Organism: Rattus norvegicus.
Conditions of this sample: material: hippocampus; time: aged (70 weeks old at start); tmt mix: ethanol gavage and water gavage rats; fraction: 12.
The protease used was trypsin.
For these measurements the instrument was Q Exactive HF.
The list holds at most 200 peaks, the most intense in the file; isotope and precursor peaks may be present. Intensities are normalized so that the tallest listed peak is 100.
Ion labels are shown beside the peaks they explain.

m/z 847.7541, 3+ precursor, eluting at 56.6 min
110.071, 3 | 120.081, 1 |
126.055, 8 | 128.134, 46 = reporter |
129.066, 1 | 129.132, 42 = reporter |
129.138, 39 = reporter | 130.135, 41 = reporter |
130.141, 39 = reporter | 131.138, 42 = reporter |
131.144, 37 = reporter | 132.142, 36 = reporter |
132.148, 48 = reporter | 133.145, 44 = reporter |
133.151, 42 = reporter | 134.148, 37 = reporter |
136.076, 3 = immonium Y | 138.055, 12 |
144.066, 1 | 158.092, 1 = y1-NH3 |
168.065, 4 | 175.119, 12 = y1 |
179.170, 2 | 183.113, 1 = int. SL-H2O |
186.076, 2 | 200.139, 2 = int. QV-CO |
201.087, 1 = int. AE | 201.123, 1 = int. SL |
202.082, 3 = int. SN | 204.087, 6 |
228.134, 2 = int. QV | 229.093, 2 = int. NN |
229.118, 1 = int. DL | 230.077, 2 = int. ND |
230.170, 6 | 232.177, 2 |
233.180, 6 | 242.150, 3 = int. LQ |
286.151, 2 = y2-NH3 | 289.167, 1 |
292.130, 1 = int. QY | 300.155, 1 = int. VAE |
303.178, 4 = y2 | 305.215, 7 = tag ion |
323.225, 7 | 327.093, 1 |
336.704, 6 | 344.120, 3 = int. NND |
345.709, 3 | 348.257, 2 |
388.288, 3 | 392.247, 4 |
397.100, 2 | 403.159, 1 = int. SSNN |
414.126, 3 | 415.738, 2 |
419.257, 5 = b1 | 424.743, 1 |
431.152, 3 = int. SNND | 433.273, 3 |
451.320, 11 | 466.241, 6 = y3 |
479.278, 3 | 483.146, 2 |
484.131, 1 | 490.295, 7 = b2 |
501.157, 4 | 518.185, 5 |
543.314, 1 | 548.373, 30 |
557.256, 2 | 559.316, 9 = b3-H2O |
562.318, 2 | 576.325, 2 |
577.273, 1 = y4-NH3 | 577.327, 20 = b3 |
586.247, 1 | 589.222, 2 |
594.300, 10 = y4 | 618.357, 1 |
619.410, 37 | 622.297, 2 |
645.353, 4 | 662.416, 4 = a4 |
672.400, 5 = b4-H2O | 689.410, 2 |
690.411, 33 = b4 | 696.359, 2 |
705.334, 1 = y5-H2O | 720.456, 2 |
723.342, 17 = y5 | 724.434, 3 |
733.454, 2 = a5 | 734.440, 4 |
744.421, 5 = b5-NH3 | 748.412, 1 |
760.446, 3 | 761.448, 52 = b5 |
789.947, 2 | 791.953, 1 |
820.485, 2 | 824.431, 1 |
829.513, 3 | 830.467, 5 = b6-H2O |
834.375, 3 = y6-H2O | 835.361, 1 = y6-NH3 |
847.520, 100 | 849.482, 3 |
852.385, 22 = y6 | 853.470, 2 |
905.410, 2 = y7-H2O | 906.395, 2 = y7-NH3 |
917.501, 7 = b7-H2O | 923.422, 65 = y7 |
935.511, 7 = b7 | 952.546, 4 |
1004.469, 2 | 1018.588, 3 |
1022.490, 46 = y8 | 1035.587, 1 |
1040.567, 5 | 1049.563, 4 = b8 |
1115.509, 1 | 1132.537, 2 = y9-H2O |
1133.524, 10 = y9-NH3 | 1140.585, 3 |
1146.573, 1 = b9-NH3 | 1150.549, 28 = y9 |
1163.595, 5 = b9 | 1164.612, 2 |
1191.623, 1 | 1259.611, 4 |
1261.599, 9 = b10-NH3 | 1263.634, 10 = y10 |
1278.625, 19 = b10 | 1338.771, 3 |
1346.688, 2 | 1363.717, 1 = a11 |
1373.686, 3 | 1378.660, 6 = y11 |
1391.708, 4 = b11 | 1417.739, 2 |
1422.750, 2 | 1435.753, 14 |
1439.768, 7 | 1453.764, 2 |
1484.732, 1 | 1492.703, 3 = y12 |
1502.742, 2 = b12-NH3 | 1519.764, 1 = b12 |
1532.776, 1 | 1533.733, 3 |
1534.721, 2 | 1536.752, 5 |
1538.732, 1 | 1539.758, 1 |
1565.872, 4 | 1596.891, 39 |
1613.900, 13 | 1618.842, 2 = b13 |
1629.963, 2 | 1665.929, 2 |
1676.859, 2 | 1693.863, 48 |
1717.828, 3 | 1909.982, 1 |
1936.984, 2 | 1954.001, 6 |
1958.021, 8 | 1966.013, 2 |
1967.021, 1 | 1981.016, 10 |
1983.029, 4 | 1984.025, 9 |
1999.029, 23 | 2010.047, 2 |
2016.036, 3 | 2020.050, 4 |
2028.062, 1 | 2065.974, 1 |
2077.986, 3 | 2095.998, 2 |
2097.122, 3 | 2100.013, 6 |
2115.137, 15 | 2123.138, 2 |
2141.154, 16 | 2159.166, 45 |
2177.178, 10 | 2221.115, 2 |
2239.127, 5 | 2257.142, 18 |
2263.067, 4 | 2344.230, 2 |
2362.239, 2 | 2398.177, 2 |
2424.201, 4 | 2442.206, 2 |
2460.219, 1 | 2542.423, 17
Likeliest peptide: (tmtpro)-NASLASSNNDLQVAEEQYQR, secure, 99%
Modifications: a TMTpro tag on the N-terminus; Elemental formula: C99[13C]7H170N30[15N]2O40; Monoisotopic mass: 2540.2428 Da; Share of listed intensity explained: 57%; Cleavages seen: 18 of 19; From protein: Golgin A3 (Golga3, D3ZLD5); Organism: Rattus norvegicus; Residues the ladder does not order: none